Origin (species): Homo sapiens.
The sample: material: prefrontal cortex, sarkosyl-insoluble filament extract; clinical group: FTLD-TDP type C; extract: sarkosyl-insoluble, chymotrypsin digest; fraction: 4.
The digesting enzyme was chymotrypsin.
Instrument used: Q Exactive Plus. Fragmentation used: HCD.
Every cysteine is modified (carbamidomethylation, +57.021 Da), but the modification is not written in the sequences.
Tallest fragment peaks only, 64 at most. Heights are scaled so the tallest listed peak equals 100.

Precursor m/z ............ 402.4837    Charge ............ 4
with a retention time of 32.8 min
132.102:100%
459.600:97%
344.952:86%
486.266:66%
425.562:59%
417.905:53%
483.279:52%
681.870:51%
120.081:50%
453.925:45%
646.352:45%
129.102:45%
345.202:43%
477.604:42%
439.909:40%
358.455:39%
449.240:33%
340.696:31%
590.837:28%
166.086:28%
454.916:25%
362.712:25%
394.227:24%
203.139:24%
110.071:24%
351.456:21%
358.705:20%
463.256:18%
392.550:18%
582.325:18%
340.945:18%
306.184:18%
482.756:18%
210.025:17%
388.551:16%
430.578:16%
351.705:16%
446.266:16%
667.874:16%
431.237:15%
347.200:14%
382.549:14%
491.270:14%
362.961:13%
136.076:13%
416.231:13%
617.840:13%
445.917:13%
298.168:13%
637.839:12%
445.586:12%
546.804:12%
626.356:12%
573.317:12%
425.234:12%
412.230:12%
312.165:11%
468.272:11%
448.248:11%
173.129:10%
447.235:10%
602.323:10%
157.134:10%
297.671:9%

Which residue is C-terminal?
L/I, that is, leucine or isoleucine.

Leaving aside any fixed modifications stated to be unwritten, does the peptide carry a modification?
No, none.

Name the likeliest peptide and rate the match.
* TRLDHNRAKAQIAL - very strong, 99%

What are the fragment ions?
132.102 y1
486.266 b4
646.352 b11(2+)
203.139 y2
110.071 imm(H)
582.325 b10(2+)
482.756 b8(2+)
388.551 b10(3+)
431.237 b11(3+)
637.839 b11-NH3(2+)
546.804 b9(2+)
573.317 b10-H2O(2+)
312.165 b5(2+)
447.235 b7(2+)

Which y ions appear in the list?
y1 and y2.

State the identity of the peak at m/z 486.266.
The m/z 486.266 peak is b4, meaning the first 4 residues (TRLD), charge 1+.

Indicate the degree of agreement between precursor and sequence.
Theory gives m/z 402.4839; the error is then -0.4 ppm.

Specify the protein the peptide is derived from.
Malate dehydrogenase, cytoplasmic (MDH1, P40925), residues 156 to 169.